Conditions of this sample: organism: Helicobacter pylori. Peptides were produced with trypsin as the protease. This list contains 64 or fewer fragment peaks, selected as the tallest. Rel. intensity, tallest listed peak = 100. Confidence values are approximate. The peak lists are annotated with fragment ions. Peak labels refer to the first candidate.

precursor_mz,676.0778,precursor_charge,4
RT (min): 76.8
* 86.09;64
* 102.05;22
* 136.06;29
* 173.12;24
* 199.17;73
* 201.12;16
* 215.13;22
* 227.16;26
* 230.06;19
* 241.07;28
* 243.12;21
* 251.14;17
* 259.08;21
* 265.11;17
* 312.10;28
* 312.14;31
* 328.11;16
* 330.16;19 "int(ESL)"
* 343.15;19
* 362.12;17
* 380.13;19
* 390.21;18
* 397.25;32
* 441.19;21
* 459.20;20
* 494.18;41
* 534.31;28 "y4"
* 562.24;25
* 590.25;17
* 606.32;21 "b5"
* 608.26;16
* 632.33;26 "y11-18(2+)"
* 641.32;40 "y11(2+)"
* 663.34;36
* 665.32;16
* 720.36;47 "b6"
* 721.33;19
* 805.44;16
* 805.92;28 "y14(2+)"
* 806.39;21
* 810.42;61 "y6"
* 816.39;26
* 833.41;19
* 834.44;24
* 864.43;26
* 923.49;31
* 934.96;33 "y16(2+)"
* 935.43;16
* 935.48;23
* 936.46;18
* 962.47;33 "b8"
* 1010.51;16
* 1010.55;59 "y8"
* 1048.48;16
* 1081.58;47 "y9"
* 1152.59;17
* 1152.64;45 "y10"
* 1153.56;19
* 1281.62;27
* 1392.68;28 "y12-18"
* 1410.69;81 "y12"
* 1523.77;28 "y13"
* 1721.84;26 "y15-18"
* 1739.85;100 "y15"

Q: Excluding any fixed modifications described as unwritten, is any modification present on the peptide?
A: The answer is no.

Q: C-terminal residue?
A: K, that is, lysine.

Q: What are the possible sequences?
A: LIYTDNLEESLEEAASLFEHHIK
Confidence in the match: 0.99